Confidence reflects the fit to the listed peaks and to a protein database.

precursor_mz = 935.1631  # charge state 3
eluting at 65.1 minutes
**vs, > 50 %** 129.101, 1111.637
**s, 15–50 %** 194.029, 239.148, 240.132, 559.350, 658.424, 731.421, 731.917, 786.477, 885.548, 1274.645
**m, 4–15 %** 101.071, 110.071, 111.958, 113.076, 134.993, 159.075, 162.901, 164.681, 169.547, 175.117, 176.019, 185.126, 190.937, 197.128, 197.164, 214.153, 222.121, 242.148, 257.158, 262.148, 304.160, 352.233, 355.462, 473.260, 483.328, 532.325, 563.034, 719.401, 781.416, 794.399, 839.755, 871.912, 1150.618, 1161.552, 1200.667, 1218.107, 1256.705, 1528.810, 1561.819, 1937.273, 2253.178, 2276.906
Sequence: KQIITEFGTKEGDTGSPEVQVALLSR, probability 90%
Modified residues: none; Elemental formula: C122H203N33O42; Monoisotopic mass: 2802.4763 Da; Share of listed intensity explained: 35%; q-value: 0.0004; From protein: Small ribosomal subunit protein uS15 (rpsO, O86655); Species: Streptomyces coelicolor; Precursor neutral mass: 2802.467 Da; Residues whose order the peaks leave open: K1-Q2, T5-E11, G12-S16, P17-E18, A22-L24
Peaks accounted for: 101.071 is Imm-Q; 175.117 is y1; 239.148 is b2-H2O; 240.132 is b2-NH3; 257.158 is b2; 262.148 is y2; 352.233 is b3-H2O; 483.328 is b4; 559.350 is y5; 658.424 is y6; 786.477 is y7; 794.399 is b15-H2O++; 885.548 is y8; 1111.637 is y10; 1528.810 is y15

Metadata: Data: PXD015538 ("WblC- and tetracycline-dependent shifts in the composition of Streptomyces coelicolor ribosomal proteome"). Derived from Streptomyces coelicolor A3(2). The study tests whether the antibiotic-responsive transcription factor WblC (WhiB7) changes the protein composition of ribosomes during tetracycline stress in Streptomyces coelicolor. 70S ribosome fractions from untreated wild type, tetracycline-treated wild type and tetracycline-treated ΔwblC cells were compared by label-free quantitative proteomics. Recorded for this sample: strain: A3(2); material: 70S ribosome fraction; genotype: wblC deletion mutant; treatment: tetracycline; dose: 0.25 µg/ml; time: 2 h. Peptides were generated by digestion with trypsin. Measured on Q Exactive (HCD).